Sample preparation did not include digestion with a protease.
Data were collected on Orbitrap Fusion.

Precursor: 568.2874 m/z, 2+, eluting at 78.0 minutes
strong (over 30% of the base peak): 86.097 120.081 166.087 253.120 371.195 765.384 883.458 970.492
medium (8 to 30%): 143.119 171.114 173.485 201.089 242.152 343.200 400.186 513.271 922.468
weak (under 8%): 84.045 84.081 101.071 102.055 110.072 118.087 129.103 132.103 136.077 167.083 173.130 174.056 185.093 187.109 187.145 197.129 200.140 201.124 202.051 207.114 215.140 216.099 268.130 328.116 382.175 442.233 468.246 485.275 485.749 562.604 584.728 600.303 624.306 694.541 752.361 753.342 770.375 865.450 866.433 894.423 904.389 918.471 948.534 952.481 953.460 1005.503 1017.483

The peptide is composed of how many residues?
The peptide is 11 residues long.

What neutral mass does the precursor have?
The calculation (m/z − 1.00728) × 2 returns 1134.560 Da.

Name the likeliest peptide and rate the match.
GLAEPSTNISF
Probability correct: 99%

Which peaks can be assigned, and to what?
m/z 84.045: Imm-E-H2O
m/z 86.097: Imm-L/I
m/z 102.055: Imm-E
m/z 120.081: Imm-F
m/z 143.119: a2
m/z 166.087: y1
m/z 167.083: internal PS-H2O
m/z 171.114: b2
m/z 173.130: internal IS-CO
m/z 185.093: internal PS
m/z 201.089: internal AE
m/z 201.124: internal IS
m/z 216.099: internal TN
m/z 242.152: b3
m/z 253.120: y2
m/z 343.200: a4
m/z 371.195: b4
m/z 400.186: internal PSTN
m/z 468.246: b5
m/z 513.271: internal PSTNI
m/z 600.303: internal PSTNIS
m/z 752.361: b8-H2O
m/z 753.342: b8-NH3
m/z 765.384: y7
m/z 770.375: b8
m/z 865.450: b9-H2O
m/z 866.433: b9-NH3
m/z 883.458: b9
m/z 894.423: y8
m/z 952.481: b10-H2O
m/z 953.460: b10-NH3
m/z 970.492: b10

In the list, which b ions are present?
b2, b3, b4, b5, b8, b9 and b10.

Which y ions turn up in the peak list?
y1, y2, y7 and y8.

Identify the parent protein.
Leucine-rich PPR motif-containing protein, mitochondrial (LRPPRC, P42704), residues 816 to 826.

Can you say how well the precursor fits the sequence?
The theoretical m/z is 568.2851, which gives an error of +4.0 ppm.